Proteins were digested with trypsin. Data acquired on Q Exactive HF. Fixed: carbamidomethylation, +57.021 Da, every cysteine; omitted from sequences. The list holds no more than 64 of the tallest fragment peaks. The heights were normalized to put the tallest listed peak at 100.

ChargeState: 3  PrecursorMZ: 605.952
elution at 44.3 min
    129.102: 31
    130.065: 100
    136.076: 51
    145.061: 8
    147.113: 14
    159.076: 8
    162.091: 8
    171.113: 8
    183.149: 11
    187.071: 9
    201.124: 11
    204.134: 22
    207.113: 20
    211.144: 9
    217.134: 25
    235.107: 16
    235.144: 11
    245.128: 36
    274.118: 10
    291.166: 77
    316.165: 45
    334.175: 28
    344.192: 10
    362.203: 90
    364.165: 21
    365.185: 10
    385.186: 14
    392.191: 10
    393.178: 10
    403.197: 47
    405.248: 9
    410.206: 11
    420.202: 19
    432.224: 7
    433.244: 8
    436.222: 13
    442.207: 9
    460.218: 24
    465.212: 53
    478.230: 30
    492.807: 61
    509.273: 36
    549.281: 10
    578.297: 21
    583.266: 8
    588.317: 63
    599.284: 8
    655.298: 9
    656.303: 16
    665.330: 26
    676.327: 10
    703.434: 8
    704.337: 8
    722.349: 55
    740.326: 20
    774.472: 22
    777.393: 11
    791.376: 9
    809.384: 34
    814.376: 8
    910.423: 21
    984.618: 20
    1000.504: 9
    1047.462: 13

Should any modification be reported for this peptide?
No, there is none to report.

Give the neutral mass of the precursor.
The expression (m/z − 1.00728) × 3 evaluates to 1814.834 Da.

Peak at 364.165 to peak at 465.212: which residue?
Gap 101.047: threonine (T), residue mass 101.048.

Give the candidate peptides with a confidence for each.
LGYVTADGETSGSITCGK - 99%

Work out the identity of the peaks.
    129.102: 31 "y1-H2O"
    130.065: 100 "?"
    136.076: 51 "immonium Y"
    145.061: 8 "?"
    147.113: 14 "y1"
    159.076: 8 "?"
    162.091: 8 "?"
    171.113: 8 "b2"
    183.149: 11 "?"
    187.071: 9 "?"
    201.124: 11 "?"
    204.134: 22 "y2"
    207.113: 20 "?"
    211.144: 9 "?"
    217.134: 25 "?"
    235.107: 16 "?"
    235.144: 11 "?"
    245.128: 36 "?"
    274.118: 10 "?"
    291.166: 77 "?"
    316.165: 45 "b3-H2O"
    334.175: 28 "b3"
    344.192: 10 "?"
    362.203: 90 "?"
    364.165: 21 "y3"
    365.185: 10 "?"
    385.186: 14 "?"
    392.191: 10 "?"
    393.178: 10 "?"
    403.197: 47 "?"
    405.248: 9 "a4"
    410.206: 11 "?"
    420.202: 19 "?"
    432.224: 7 "?"
    433.244: 8 "b4"
    436.222: 13 "?"
    442.207: 9 "?"
    460.218: 24 "?"
    465.212: 53 "y4"
    478.230: 30 "?"
    492.807: 61 "?"
    509.273: 36 "?"
    549.281: 10 "?"
    578.297: 21 "y5"
    583.266: 8 "?"
    588.317: 63 "?"
    599.284: 8 "?"
    655.298: 9 "?"
    656.303: 16 "?"
    665.330: 26 "y6"
    676.327: 10 "?"
    703.434: 8 "?"
    704.337: 8 "y7-H2O"
    722.349: 55 "y7"
    740.326: 20 "?"
    774.472: 22 "?"
    777.393: 11 "?"
    791.376: 9 "y8-H2O"
    809.384: 34 "y8"
    814.376: 8 "?"
    910.423: 21 "y9"
    984.618: 20 "?"
    1000.504: 9 "?"
    1047.462: 13 "?"